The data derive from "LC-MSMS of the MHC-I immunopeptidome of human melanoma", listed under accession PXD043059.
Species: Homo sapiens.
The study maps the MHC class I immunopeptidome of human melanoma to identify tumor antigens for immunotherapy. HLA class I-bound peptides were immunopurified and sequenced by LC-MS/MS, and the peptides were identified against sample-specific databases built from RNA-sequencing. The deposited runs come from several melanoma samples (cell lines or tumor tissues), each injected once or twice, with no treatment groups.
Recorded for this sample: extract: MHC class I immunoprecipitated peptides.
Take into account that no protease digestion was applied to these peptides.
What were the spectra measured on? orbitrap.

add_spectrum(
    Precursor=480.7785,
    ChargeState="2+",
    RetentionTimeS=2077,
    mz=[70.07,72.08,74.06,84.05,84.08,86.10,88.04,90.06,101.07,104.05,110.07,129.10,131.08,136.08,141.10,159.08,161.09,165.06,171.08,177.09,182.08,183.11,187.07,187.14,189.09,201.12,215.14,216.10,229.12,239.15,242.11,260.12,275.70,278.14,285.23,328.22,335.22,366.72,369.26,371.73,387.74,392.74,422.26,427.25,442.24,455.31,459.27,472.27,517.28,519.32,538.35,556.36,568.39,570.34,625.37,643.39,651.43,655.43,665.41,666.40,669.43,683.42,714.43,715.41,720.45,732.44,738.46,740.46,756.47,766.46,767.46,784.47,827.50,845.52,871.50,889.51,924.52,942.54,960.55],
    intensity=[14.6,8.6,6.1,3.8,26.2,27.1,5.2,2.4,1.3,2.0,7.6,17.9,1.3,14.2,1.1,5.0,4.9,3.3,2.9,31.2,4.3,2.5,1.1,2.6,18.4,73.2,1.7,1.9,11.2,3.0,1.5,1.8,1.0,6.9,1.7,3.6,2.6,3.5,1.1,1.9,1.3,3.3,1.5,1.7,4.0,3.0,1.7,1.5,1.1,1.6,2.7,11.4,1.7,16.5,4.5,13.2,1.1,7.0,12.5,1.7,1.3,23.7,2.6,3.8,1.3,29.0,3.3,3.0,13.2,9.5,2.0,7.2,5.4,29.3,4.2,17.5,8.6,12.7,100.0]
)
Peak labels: 90.06 (y1) | 177.09 (y2) | 278.14 (y3) | 519.32 (y5) | 732.44 (y7) | 366.72 (y7²⁺) | 845.52 (y8) | 229.12 (b2) | 442.24 (b4) | 570.34 (b5) | 683.42 (b6) | 784.47 (b7) | 392.74 (b7²⁺) | 871.50 (b8) | 159.08 (y2-H2O) | 260.12 (y3-H2O) | 714.43 (y7-H2O) | 715.41 (y7-NH3) | 665.41 (b6-H2O) | 666.40 (b6-NH3) | 766.46 (b7-H2O) | 427.25 (b8-H2O²⁺) | 88.04 (a1) | 201.12 (a2) | 655.43 (a6) | 756.47 (a7) | 472.27 (prec-NH3²⁺) | 960.55 (prec) | 161.09 (int(TS-CO)) | 171.08 (int(TS-H2O)) | 187.14 (int(IT-CO)) | 189.09 (int(TS)) | 215.14 (int(IT)) | 455.31 (int(LGRK)) | 74.06 (imm T) | 84.08 (imm K-NH3) | 86.10 (imm L/I)
Leading candidate: DLGRKITSA
Posterior probability: 0.99
Other possibilities: none found
Error: +2.6 ppm; Matched intensity: 72%; Bond coverage: 7 of 8; Protein: Signal recognition particle subunit SRP54 (SRP54, P61011); Position in protein: 5-13; Taxon: Homo sapiens; Measured neutral mass: 959.542 Da